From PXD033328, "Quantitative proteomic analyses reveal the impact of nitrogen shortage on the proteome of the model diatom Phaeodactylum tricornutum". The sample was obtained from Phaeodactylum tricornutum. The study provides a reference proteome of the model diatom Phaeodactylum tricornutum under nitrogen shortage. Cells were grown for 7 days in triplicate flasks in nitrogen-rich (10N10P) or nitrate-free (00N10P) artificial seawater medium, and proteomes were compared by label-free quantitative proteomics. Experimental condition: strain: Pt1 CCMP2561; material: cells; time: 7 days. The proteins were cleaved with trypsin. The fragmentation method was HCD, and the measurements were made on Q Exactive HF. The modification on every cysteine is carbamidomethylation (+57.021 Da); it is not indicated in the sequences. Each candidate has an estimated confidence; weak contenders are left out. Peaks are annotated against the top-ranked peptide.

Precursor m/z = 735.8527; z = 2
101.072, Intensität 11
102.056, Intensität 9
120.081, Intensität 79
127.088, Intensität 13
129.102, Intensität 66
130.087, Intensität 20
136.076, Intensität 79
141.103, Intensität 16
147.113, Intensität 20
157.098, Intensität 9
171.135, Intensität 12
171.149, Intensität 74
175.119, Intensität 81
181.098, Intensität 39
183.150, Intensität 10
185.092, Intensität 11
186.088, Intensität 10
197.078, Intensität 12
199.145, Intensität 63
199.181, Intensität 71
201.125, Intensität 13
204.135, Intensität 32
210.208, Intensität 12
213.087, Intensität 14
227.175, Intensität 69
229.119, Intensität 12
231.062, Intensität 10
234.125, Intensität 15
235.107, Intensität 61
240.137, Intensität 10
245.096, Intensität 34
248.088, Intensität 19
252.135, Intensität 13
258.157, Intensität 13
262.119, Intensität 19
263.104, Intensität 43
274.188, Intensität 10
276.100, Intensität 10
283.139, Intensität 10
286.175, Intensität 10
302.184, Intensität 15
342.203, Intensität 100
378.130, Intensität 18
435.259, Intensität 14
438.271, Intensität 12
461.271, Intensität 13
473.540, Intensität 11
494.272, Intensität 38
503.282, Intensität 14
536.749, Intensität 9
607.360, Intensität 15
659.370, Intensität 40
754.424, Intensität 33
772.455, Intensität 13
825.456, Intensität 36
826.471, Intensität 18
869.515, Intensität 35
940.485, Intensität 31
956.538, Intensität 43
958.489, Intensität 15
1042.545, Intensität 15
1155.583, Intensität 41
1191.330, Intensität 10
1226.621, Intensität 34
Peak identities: F immonium (120.08), Y immonium (136.08), y1 (175.12), b2-CH4SO (181.10), b2 (245.10), b3-CH4SO (252.14), y2 (274.19), internal PAN (283.14), y4 (494.27), y5 (607.36), y6 (754.42), y7 (825.46), y8 (940.49), y10 (1155.58), y11 (1226.62)
Candidate peptides:
- M(+15.99)PANTDAFIGYVR [99%]
Modifications: oxidation on M1
Precursor error: -4.4 ppm
Backbone bonds with an ion: 9 of 12
Source protein: VWFA domain-containing protein (PHATRDRAFT_54892, B7G6X2)
Location: 378-390
Protein's organism: Phaeodactylum tricornutum